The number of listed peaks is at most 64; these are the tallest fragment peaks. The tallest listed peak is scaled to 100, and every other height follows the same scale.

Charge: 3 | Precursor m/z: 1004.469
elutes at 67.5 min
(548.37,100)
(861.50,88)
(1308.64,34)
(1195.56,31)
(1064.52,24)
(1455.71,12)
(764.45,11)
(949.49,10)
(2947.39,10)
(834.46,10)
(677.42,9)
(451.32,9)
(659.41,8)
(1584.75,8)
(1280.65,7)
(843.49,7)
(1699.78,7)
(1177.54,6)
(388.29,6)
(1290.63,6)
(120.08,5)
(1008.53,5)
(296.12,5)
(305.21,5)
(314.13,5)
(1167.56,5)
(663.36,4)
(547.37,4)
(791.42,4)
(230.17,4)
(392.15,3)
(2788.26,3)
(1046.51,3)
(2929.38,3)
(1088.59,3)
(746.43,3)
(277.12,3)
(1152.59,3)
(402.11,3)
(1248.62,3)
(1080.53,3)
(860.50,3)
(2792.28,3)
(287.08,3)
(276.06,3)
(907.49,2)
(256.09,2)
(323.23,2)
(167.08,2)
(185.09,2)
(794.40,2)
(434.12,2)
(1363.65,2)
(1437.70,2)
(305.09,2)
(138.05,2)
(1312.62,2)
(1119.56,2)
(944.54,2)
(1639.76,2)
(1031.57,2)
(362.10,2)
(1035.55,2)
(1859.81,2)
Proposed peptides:
* DSAQK[TMTpro]DDMIFEDC[Carbamidomethyl]GSM[Oxidation]PSEPK[TMTpro]: almost certain
Modifications: a TMTpro tag on K5, carbamidomethylation on C13, oxidation on M16 and a TMTpro tag on K21 | Elemental formula: C113[13C]14H201N27[15N]4O46S3 | Calculated mass: 3010.3855 Da | Matched intensity: 90% | Backbone bonds with an ion: 15 of 20 | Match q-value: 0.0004 | Species: Rattus norvegicus | Order not shown by the fragments: D1-K5, G14-S15
Fragment matches:
mz,ion
120.08,imm. F
167.08,int PS-H2O
185.09,int PS
256.09,b3-H2O+
276.06,int DC[Carbamidomethyl]
277.12,int FE
287.08,int C[Carbamidomethyl]GS-H2O
296.12,int PSE-H2O
305.09,int C[Carbamidomethyl]GS
305.21,cleaved tag
314.13,int PSE
362.10,int DDM
392.15,int FED
451.32,y1+
548.37,y2+
659.41,y3-H2O+
663.36,int K[TMTpro]DD
677.42,y3+
746.43,y4-H2O+
764.45,y4+
791.42,int QK[TMTpro]DD
794.40,int K[TMTpro]DDM
834.46,b5+
843.49,y5-H2O+
861.50,y5+
944.54,y6-CH4SO+
949.49,b6+
1008.53,y6+
1031.57,y7-CH4SO+
1046.51,b7-H2O+
1064.52,b7+
1088.59,y8-CH4SO+
1152.59,y8+
1167.56,a8+
1177.54,b8-H2O+
1195.56,b8+
1248.62,y9-CH4SO+
1280.65,a9+
1290.63,b9-H2O+
1308.64,b9+
1312.62,y9+
1363.65,y10-CH4SO+
1437.70,b10-H2O+
1455.71,b10+
1584.75,b11+
1639.76,y12-CH4SO+
1699.78,b12+
1859.81,b13+

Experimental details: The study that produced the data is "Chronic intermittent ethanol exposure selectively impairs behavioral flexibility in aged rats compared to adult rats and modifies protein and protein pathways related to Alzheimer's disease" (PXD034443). Taxon: Rattus norvegicus. Conditions of this sample: material: hippocampus; time: young adult (8 weeks old at start); tmt mix: ethanol gavage and water gavage rats; fraction: 6. Proteolysis: trypsin. Measured on Q Exactive HF.